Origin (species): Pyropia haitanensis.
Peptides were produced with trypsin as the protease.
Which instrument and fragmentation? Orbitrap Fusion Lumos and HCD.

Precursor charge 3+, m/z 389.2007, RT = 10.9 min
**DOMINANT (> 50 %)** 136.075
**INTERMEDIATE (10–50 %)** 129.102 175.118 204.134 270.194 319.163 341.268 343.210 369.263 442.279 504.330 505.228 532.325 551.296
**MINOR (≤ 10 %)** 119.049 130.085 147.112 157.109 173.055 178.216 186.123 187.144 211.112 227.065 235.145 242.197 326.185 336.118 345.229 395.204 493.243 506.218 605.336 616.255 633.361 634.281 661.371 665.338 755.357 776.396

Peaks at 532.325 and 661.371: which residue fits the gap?
A residue mass of 129.043, that of glutamate (E), matches the observed gap of 129.046.

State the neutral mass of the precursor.
From (m/z − 1.00728) × 3 we get 1164.580 Da.

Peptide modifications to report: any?
No, there is none to report.

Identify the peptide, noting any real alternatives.
RLVYEDADGK
Posterior probability: 0.99
Alternatives: n/a

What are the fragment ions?
y1-H2O 129.102, y1-NH3 130.085, Imm-Y 136.075, y1 147.112, internal DG 173.055, y2-H2O 186.123, y2 204.134, a2 242.197, b2 270.194, y3 319.163, a3 341.268, b3 369.263, a4 504.330, y5 505.228, b4 532.325, y6-H2O 616.255, b5 661.371, b6 776.396

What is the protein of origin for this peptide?
Uncharacterized protein (I4F81_008550, A0ACC3C7R5, Pyropia yezoensis), residues 150 to 159 (not unique: other genes encoding it, 1).

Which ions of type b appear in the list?
b2, b3, b4, b5 and b6.

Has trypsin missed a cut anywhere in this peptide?
Missed cleavage count: 1; located after R1.

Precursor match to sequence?
The theoretical m/z is 389.1998, which gives an error of +2.4 ppm.